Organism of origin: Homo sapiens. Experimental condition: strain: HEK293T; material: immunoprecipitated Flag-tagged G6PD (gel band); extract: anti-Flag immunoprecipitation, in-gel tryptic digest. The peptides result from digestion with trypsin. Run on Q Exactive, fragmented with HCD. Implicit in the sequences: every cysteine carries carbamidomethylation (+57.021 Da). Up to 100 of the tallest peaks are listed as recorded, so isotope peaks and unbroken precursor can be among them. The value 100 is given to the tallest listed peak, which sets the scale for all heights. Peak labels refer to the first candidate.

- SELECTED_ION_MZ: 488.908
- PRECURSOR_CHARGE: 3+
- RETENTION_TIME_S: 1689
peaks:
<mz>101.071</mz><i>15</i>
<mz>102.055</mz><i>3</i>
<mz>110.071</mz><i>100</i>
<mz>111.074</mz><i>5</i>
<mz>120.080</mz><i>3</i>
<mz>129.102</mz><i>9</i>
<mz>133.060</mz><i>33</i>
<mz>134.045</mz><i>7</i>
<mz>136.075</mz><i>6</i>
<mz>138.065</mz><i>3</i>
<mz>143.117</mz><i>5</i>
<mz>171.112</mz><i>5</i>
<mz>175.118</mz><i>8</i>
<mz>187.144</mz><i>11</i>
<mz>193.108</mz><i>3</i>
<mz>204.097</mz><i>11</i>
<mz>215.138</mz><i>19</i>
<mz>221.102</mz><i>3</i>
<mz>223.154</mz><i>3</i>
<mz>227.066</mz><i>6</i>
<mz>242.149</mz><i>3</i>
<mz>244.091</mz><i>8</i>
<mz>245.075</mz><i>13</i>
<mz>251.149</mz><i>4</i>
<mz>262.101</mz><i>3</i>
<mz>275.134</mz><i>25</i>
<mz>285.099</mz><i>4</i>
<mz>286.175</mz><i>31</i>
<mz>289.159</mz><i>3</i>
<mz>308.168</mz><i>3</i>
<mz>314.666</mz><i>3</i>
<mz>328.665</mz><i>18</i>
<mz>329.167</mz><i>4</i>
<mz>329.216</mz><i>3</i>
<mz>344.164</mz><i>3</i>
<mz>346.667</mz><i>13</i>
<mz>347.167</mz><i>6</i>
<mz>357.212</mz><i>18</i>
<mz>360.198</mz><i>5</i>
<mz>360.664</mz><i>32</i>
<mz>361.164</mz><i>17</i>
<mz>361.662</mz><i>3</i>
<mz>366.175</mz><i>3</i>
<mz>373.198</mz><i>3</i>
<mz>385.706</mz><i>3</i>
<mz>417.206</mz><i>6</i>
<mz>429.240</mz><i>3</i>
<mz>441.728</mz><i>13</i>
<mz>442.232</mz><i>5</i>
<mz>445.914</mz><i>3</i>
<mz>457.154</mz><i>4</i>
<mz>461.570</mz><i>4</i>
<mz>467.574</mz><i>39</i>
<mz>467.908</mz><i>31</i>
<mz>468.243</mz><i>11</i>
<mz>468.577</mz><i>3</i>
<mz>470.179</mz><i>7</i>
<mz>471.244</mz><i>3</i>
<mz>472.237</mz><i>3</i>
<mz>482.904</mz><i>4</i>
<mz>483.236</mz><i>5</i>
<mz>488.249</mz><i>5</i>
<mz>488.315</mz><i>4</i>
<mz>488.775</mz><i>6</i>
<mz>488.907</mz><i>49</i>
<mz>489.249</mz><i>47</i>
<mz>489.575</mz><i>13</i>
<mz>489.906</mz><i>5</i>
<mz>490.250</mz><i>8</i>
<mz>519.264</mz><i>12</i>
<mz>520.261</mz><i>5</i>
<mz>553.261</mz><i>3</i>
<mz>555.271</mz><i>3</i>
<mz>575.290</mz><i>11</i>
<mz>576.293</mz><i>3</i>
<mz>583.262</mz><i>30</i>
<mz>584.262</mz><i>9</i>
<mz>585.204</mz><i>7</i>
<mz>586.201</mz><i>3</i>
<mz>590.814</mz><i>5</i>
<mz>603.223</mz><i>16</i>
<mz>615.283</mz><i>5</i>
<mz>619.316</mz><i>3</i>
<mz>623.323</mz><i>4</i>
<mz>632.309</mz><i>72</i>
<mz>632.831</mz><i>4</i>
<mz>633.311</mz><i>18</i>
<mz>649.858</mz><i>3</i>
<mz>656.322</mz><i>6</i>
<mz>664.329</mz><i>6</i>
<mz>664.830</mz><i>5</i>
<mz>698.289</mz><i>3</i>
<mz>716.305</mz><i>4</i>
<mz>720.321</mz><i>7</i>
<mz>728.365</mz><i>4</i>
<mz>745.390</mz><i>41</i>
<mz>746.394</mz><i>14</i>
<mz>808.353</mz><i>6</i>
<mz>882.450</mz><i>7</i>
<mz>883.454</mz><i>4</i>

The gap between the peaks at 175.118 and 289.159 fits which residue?
Between the peaks lies a gap of 114.041, matching asparagine (N), for which the residue mass is 114.043.

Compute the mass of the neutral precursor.
1463.702 Da. Working: subtract the proton mass 1.00728 from the m/z, then multiply by 3.

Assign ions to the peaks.
175.118	y1
289.159	y2
360.198	y3
575.290	y5
632.309	y6
745.390	y7
373.198	y7++
882.450	y8
441.728	y8++
590.814	y11++
664.329	y12++
285.099	b2
470.179	b4
583.262	b5
720.321	b6
360.664	b6++
417.206	b7++
553.261	b10++
615.283	y6-NH3
728.365	y7-NH3
221.102	b2-CH4SO
519.264	b5-CH4SO
656.322	b6-CH4SO
555.271	a5
467.574	parent-CH4SO+++
482.904	parent-H2O+++
483.236	parent-NH3+++
488.907	parent+++
143.117	internal-LG-CO
171.112	internal-LG
223.154	internal-LH-CO
251.149	internal-LH
308.168	internal-HLG
101.071	Imm-Q
110.071	Imm-H
111.074	Imm-H 13C
361.164	b6++ 13C
361.662	b6++ 13C2
442.232	y8++ 13C
467.908	parent-CH4SO+++ 13C
468.243	parent-CH4SO+++ 13C2
468.577	parent-CH4SO+++ 13C3
576.293	y5 13C
584.262	b5 13C
633.311	y6 13C
664.830	y12++ 13C
746.394	y7 13C
883.454	y8 13C

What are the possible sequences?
{"HM[+15.9949]NALHLGSQANR": "almost certain"}